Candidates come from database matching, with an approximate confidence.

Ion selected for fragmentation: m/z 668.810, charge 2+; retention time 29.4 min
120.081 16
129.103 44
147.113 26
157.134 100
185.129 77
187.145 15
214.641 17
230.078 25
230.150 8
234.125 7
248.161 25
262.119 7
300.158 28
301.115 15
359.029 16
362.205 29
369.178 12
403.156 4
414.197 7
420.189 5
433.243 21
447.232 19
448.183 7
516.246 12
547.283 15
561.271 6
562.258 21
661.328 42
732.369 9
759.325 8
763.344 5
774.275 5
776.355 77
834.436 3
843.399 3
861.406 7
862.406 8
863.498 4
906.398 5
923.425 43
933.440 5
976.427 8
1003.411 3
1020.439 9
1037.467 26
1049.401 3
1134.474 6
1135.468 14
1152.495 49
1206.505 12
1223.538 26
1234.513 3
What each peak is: imm F 120.081, y1-H2O 129.103, y1 147.113, a2 157.134, b2 185.129, int(DN) 230.078, y2-H2O 230.150, int(NF-CO) 234.125, y2 248.161, int(NF) 262.119, b3 300.158, int(ADN) 301.115, y3 362.205, b4 414.197, y4 433.243, int(ADNF) 448.183, y5 547.283, b5 561.271, y6 661.328, y7-NH3 759.325, y7 776.355, y8-NH3 906.398, y8 923.425, y9-NH3 1020.439, y9 1037.467, y10-H2O 1134.474, y10-NH3 1135.468, y10 1152.495, y11-NH3 1206.505, y11 1223.538
Proposed sequence: IADNFDNNANTK
Confidence in the match: secure
Mods: none | Formula: C55H85N17O22 | Explained intensity: 81% | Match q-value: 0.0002 | Protein match: Phosphoglycerate kinase (PGK, P27362) | Position in protein: 287-298 | Organism: Plasmodium falciparum | Precursor neutral mass: 1335.605 Da

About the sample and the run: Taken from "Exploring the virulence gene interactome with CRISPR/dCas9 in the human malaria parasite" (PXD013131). This sample is of Plasmodium falciparum 3D7 origin. Sample details: strain: 3D7. The enzyme used for digestion was trypsin. The peptide ions were fragmented by HCD; the mass spectrometer was Q Exactive HF-X.